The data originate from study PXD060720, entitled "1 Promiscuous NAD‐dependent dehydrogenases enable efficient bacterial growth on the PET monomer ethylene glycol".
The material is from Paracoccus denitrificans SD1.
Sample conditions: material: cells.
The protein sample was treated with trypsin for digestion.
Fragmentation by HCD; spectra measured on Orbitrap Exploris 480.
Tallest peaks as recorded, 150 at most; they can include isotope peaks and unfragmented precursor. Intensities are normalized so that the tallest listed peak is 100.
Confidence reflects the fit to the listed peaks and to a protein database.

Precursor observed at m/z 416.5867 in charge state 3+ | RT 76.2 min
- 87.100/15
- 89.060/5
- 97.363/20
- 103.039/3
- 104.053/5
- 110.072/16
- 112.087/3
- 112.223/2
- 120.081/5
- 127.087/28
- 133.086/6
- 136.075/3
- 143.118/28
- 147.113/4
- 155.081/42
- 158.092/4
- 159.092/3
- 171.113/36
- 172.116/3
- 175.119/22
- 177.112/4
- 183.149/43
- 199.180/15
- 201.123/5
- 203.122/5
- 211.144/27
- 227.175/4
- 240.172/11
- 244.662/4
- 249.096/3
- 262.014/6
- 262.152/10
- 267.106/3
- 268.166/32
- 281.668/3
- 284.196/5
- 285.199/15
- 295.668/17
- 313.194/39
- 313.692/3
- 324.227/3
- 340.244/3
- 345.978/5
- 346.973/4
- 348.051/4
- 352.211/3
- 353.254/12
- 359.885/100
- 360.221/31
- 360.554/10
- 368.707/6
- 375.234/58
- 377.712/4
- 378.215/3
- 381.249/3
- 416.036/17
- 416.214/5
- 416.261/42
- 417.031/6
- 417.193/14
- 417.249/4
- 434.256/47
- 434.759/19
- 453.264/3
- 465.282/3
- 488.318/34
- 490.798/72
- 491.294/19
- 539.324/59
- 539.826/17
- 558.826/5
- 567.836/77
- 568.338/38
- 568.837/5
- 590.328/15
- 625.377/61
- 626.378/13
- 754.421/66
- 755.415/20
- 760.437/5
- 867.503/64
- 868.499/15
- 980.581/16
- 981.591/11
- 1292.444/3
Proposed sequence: LGPLLEHILSR
Confidence: 0.99
Elemental formula: C57H98N16O15
Precursor mass error: -1.2 ppm
Intensity explained: 82%
Backbone bonds with an ion: 10 of 10
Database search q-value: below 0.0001
Protein: Hsp33 protein (Pden_2573, A1B566)
Organism: Paracoccus denitrificans
Observed mass: 1246.738 Da
Residues the ladder does not order: none
Peak annotations: 110.072 imm. H; 112.087 imm. R-NH3; 127.087 internal-GP-CO; 143.118 a2; 155.081 internal-GP; 158.092 y1-NH3; 171.113 b2; 172.116 b2 iso1; 175.119 y1; 183.149 internal-PL-CO; 199.180 internal-LL-CO; 201.123 internal-LS; 211.144 internal-PL; 227.175 internal-LL; 240.172 a3; 244.662 y4(2+); 249.096 internal-EH-H2O; 262.152 y2; 267.106 internal-EH; 268.166 b3; 313.194 y5(2+); 313.692 y5(2+) iso1; 324.227 internal-PLL; 353.254 a4; 359.885 y9(3+); 360.221 y9(3+) iso1; 360.554 y9(3+) iso2; 368.707 y6-H2O(2+); 375.234 y3; 377.712 y6(2+); 378.215 y6(2+) iso1; 381.249 b4; 434.256 y7(2+); 434.759 y7(2+) iso1; 488.318 y4; 490.798 y8(2+); 539.324 y9(2+); 539.826 y9(2+) iso1; 558.826 y10-H2O(2+); 567.836 y10(2+); 568.338 y10(2+) iso1; 568.837 y10(2+) iso2; 590.328 internal-PLLEH; 625.377 y5; 626.378 y5 iso1; 754.421 y6; 760.437 b7; 867.503 y7; 868.499 y7 iso1; 980.581 y8; 981.591 y8 iso1